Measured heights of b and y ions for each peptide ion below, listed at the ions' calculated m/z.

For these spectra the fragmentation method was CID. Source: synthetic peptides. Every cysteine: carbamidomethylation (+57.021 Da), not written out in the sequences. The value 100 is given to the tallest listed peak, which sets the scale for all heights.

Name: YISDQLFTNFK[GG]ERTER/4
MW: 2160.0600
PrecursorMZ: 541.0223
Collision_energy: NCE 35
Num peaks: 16
277.155 6 b2
432.221 3 y9+++
466.749 2 y6++
481.244 5 y10+++
518.939 2 y11+++
561.625 3 y12+++
597.305 6 y8++
599.967 1 y13+++
607.272 3 b5
628.978 100 y14+++
647.829 22 y9++
666.673 5 y15+++
720.356 4 b6
721.363 23 y10++
777.905 4 y11++
841.934 1 y12++

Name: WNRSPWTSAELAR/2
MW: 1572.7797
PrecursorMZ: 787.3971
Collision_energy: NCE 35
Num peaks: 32
246.156 4 y2
301.130 6 b2
359.240 37 y3
374.203 2 y7++
414.201 8 b6++
457.231 37 b3
464.725 4 b7++
467.243 2 y8++
488.283 10 y4
508.241 2 b8++
515.769 6 y9++
543.759 8 b9++
544.263 24 b4
559.320 12 y5
608.281 10 b10++
637.336 18 y11++
641.315 18 b5
646.352 22 y6
664.823 6 b11++
694.357 14 y12++
700.341 8 b12++
747.400 33 y7
827.395 14 b6
928.442 10 b7
933.479 8 y8
1015.474 6 b8
1030.532 100 y9
1086.512 8 b9
1117.564 80 y10
1215.554 53 b10
1328.638 8 b11
1399.675 27 b12

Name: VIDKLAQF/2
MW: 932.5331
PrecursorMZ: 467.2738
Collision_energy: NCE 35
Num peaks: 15
166.086 23 y1
213.160 31 b2
294.145 7 y2
328.187 3 b3
365.182 7 y3
384.734 33 b7++
417.740 2 y7++
456.282 5 b4
478.266 3 y4
569.366 10 b5
606.361 4 y5
640.403 13 b6
721.388 100 y6
768.461 54 b7
834.472 5 y7

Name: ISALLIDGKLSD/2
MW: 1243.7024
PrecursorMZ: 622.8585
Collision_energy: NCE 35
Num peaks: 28
201.123 4 b2
221.077 19 y2
272.160 8 b3
334.161 7 y3
374.198 2 y7++
385.245 27 b4
430.740 3 y8++
456.282 7 b9++
462.256 9 y4
487.282 3 y9++
498.329 47 b5
512.824 12 b10++
519.277 39 y5
522.800 6 y10++
556.340 100 b11++
566.316 16 y11++
611.413 30 b6
634.304 50 y6
726.440 27 b7
747.388 91 y7
783.461 7 b8
860.472 42 y8
911.556 18 b9
973.556 7 y9
1024.640 62 b10
1044.594 9 y10
1111.672 10 b11
1131.626 3 y11

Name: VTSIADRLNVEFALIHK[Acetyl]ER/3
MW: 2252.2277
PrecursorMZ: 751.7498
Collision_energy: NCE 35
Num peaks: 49
288.155 1 b3
304.162 5 y2
306.167 11 y4++
362.709 7 y5++
372.206 2 b7++
401.239 4 b4
419.251 8 y6++
428.748 2 b8++
454.769 9 y7++
472.277 3 b5
474.267 34 y3
485.769 4 b9++
528.303 16 y8++
535.304 7 b10++
587.304 14 b6
592.825 8 y9++
599.825 8 b11++
611.326 100 y4
642.359 11 y10++
673.359 16 b12++
699.380 17 y11++
708.878 40 b13++
724.410 76 y5
743.405 11 b7
755.922 3 y12++
765.420 9 b14++
821.962 7 b15++
833.973 42 y13++
837.494 43 y6
856.489 9 b8
890.491 31 b16++
891.487 13 y14++
908.531 27 y7
927.005 38 y15++
970.532 14 b9
975.544 20 b17++
983.547 19 y16++
1027.063 72 y17++
1040.065 25 b18++
1055.600 21 y8
1069.600 11 b10
1077.587 16 y18++
1184.642 9 y9
1198.643 22 b11
1283.711 3 y10
1345.711 5 b12
1416.748 11 b13
1529.832 9 b14
1642.916 8 b15

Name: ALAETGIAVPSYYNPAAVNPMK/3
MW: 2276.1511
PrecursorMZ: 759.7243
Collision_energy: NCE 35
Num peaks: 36
256.166 2 b3
278.153 2 y2
365.699 1 y7++
375.206 5 y3
385.208 9 b4
414.226 25 y8++
471.247 9 y9++
486.256 6 b5
489.249 13 y4
543.277 7 b6
552.779 5 y10++
588.317 8 y5
634.311 2 y11++
656.361 14 b7
659.354 18 y6
677.827 2 y12++
726.353 100 y13++
727.398 50 b8
730.392 10 y7
775.887 23 y14++
811.406 14 y15++
826.467 49 b9
827.444 63 y8
867.948 3 y16++
896.459 20 y17++
941.487 12 y9
946.982 13 y18++
1010.552 1 b11
1011.504 16 y19++
1047.022 53 y20++
1103.564 1 y21++
1104.551 4 y10
1173.615 2 b12
1336.678 5 b13
1450.721 4 b14
1451.699 8 y13